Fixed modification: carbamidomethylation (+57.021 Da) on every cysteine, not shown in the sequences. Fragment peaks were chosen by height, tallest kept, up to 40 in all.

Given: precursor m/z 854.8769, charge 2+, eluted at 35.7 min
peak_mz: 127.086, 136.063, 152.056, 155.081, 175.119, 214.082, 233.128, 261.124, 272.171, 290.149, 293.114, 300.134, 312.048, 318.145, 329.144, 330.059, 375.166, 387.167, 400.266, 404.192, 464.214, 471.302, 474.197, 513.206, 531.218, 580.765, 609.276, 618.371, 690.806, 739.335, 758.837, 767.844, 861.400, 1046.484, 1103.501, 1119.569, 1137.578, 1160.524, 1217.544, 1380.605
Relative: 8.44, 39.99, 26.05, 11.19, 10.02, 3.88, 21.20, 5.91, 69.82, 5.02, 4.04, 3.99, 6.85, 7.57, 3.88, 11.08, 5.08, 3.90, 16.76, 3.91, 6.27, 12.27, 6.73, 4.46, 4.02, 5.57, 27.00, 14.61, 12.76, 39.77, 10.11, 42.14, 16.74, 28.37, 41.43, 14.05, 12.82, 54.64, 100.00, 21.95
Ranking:
* SSGPYGGGGQY(ph)FAKPR - 99%
Elemental formula: C73H106N21O25P; Calculated mass: 1707.7406 Da; Bonds covered: 13 of 15; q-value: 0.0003; Source protein: Heterogeneous nuclear ribonucleoprotein A1 (HNRNPA1, P09651); Observed mass: 1707.739 Da; Residues the ladder does not order: G9-Q10
Interpreted peaks:
internal-GP-CO 127.086
internal-GP 155.081
y1 175.119
b3-H2O 214.082
internal-PY-CO 233.128
internal-PY 261.124
y2 272.171
internal-GPY 318.145
b4 329.144
internal-GPYG 375.166
y3 400.266
y4 471.302
b5-H2O 474.197
b6-H2O 531.218
y10 2+ 580.765
y11 2+ 609.276
y5 618.371
y12 2+ 690.806
y13 2+ 739.335
y14 2+ 767.844
y6 861.400
y8 1046.484
y9 1103.501
y10 1160.524
y11 1217.544
y12 1380.605

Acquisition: The sample was sourced from Homo sapiens. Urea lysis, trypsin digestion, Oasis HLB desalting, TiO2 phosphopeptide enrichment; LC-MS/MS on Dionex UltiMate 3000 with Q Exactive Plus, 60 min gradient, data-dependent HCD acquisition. Recorded for this sample: material: cancer cell line. Proteolysis was carried out with trypsin. Tandem mass spectra were obtained on Q Exactive Plus.